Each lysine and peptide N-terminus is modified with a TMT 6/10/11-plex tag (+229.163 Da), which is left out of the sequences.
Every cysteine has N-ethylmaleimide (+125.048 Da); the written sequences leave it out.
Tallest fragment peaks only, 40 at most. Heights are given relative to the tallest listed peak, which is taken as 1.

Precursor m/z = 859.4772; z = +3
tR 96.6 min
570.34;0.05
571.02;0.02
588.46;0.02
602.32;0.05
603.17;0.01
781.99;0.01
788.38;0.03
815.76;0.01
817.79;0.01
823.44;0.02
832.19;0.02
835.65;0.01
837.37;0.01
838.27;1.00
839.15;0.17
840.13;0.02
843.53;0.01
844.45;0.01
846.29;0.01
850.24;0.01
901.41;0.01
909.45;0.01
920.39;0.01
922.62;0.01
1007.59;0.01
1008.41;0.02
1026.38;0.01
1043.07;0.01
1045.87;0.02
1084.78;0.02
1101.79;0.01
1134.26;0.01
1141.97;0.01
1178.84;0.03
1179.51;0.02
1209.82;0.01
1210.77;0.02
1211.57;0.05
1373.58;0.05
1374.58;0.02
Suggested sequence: DM[Oxidation]AGLLKPAACTMLVSSLR, probability 0.90
Modified residues: oxidation on M2
Formula: C106[13C]8H196N26[15N]2O32S3
Backbone bonds with an ion: 1 of 18
Order not shown by the fragments: D1-K7, P8-R19
Identified fragments: {"y12": 1373.58, "y7-NH3": 788.38, "y12 M+1": 1374.58}

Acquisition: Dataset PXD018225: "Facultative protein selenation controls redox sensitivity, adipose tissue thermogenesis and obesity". The sample originates from Mus musculus. The study developed a mass spectrometric method to detect selenium incorporated into proteins in place of sulfur, focusing on thermogenic adipose tissue in mice. It examined facultative selenocysteine incorporation at cysteine sites such as UCP1 C253 and the effect of dietary selenium supplementation. The digest was prepared with trypsin. Acquired on LTQ Orbitrap Velos with CID. Fragment m/z values are accurate only to about 0.5.